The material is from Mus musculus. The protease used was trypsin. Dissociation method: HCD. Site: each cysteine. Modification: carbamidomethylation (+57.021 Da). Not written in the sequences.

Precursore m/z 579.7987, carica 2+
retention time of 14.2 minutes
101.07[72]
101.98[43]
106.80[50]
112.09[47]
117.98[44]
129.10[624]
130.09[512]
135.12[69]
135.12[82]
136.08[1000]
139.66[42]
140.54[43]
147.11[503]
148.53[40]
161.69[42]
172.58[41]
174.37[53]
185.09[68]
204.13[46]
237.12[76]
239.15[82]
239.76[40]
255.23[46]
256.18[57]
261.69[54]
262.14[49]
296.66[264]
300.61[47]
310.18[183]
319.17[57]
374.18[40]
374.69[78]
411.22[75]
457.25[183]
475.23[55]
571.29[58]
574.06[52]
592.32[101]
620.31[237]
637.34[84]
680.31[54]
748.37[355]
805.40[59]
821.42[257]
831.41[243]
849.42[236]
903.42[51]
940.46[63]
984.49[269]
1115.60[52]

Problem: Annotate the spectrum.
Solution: 101.07 [immonium Q]; 112.09 [immonium R-17]; 129.10 [y1-18]; 130.09 [y1-17]; 136.08 [immonium Y]; 147.11 [y1]; 239.15 [b2-17]; 256.18 [b2]; 310.18 [y2]; 374.69 [b6^2]; 411.22 [y3]; 457.25 [b4]; 571.29 [parent-17^2]; 592.32 [a5]; 620.31 [b5]; 748.37 [b6]; 821.42 [a7]; 831.41 [b7-18]; 849.42 [b7]; 903.42 [y7]

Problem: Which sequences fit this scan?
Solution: {"VRNSYQTYK": "very high, 99%"}

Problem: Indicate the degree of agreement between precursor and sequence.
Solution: Against the calculated m/z of 579.7987, the error is -0.1 ppm.

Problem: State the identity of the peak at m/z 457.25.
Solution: m/z 457.25 represents b4, namely the first 4 residues (VRNS), charge 1+.